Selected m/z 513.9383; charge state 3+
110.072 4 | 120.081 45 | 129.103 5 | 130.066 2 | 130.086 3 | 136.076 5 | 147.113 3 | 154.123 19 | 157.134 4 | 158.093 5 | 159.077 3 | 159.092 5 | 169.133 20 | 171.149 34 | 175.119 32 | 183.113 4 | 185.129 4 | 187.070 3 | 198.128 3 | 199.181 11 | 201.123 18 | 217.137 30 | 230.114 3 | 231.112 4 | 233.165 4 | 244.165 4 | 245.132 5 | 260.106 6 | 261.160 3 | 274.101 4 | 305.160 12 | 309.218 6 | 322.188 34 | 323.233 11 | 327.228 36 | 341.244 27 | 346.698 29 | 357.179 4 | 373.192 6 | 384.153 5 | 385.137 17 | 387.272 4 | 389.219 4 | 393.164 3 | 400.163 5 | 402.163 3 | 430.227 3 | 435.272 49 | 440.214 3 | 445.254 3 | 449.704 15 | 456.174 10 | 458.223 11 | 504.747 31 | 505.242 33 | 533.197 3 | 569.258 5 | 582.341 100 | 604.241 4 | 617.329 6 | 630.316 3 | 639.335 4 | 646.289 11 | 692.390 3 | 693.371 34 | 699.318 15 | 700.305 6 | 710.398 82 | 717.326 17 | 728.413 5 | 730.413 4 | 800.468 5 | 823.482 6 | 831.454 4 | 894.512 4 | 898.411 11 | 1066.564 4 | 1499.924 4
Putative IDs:
- IMQTGDALQFLFR	very strong, 99%
PTMs: none; Chemical formula: C70H110N18O19S; Precursor mass error: +1.0 ppm; Intensity explained: 54%; Bonds covered: 10 of 12
Labelled peaks:
  120.08 immonium F
  157.13 int(AL-CO)
  158.09 y1-NH3
  159.08 int(TG)
  175.12 y1
  185.13 int(AL)
  187.07 int(DA)
  217.14 a2
  230.11 int(QT)
  233.17 int(FL-CO)
  245.13 b2
  260.11 int(MQ)
  261.16 int(FL)
  274.10 int(TGD)
  305.16 y2-NH3
  322.19 y2
  357.18 int(GDAL)
  373.19 b3
  389.22 int(LQF)
  402.16 int(QTGD)
  435.27 y3
  582.34 y4
  639.34 y11-H2O^2+
  646.29 b6
  693.37 y5-NH3
  699.32 b7-H2O
  700.31 b7-NH3
  710.40 y5
  717.33 b7
  823.48 y6
  894.51 y7
  1066.56 y9

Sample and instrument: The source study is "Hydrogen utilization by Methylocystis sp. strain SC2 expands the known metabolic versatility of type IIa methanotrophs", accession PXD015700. Material from Methylocystis hydrogenophila was analysed. The sample: strain: SC2; material: cells. The digestion used trypsin. Acquisition instrument: Q Exactive.